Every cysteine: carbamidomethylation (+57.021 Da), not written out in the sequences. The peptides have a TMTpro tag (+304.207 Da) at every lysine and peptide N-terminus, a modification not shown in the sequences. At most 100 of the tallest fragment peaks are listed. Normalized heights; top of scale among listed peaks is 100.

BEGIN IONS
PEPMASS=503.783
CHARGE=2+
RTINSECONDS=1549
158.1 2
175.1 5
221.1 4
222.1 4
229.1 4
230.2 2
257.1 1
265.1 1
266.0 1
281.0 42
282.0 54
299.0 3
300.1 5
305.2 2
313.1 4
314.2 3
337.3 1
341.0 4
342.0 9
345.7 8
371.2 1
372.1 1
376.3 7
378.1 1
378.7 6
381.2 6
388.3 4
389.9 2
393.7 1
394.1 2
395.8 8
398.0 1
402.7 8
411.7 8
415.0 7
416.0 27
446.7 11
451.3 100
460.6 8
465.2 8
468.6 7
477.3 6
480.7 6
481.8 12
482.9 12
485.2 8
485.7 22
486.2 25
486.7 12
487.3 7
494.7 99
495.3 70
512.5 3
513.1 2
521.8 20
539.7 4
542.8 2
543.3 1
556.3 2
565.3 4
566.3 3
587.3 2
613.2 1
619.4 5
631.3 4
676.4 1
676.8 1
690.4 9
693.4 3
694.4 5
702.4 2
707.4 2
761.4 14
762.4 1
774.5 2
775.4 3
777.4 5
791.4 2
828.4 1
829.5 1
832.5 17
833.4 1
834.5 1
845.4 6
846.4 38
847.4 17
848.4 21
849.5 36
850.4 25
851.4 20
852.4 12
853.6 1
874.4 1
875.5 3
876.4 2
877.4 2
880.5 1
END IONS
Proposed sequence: AENAAAR - 0.90
Mods: only the fixed ones
Chemical formula: C35[13C]7H72N12[15N]2O14
Theoretical neutral mass: 1005.5528 Da
Intensity explained: 20%
Backbone bonds with an ion: 5 of 6
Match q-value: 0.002
From protein: Small ribosomal subunit protein uS3 (rpsC, A0A291QDP0)
Protein's organism: Streptomyces formicae
Ions assigned: y(1)+ (175.1) | y(2)-NH3+ (229.1) | y(3)-NH3+ (300.1) | b(1)+ (376.3) | y(4)+ (388.3) | a(2)+ (477.3) | y(5)-NH3+ (485.2) | parent-H2O++ (494.7) | b(3)+ (619.4) | y(6)+ (631.3) | b(4)+ (690.4) | b(5)+ (761.4) | b(5)+ 13C (762.4) | b(6)+ (832.5) | b(6)+ 13C (833.4)

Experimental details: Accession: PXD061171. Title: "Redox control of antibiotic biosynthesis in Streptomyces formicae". The sample originates from Streptomyces formicae. Sample details: material: whole-cell biomass; medium: SFM agar; time: 5 days growth. Proteolytic enzyme: trypsin. MS2 spectra: CID, acquired on Orbitrap Eclipse. Fragment tolerance: 0.5 m/z.